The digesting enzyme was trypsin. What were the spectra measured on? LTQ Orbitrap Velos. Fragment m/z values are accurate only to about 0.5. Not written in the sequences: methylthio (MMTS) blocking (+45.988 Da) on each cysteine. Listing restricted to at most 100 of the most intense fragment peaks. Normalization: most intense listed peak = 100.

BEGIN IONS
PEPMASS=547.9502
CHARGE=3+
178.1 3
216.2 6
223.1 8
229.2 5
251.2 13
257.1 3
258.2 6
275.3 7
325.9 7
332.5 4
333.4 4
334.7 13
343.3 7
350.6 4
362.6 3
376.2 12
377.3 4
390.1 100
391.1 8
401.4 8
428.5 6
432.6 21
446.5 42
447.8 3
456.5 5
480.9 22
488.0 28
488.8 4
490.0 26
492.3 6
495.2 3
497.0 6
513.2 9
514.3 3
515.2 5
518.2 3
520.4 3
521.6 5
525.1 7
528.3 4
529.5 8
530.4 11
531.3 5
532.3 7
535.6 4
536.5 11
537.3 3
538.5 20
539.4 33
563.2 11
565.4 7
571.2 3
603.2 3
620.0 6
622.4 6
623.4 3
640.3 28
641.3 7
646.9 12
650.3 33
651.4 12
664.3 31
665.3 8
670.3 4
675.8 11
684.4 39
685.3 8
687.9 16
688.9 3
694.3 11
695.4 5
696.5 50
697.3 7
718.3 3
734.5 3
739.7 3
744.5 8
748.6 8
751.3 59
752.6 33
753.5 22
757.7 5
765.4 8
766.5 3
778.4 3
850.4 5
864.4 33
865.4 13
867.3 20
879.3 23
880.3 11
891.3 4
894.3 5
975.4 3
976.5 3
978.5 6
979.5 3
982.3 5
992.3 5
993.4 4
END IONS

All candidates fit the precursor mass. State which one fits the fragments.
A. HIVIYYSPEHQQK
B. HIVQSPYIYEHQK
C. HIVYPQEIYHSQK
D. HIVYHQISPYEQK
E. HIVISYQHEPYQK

Chosen: D (HIVYHQISPYEQK).

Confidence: secure, 99%
What each peak is: a2 (223.1), b2 (251.2), y6²⁺ (376.2), b6²⁺ (390.1), y7²⁺ (432.6), b7²⁺ (446.5), b8-H2O²⁺ (480.9), y8-H2O²⁺ (488.0), b8²⁺ (490.0), b4-H2O (495.2), b4 (513.2), b4 isotope (514.3), b9²⁺ (538.5), y10²⁺ (646.9), b5 (650.3), b5 isotope (651.4), y5 (664.3), y5 isotope (665.3), b11²⁺ (684.4), y11²⁺ (696.5), y6 (751.3), b6 (778.4), y7 (864.4), y7 isotope (865.4), b8 (978.5), b8 isotope (979.5)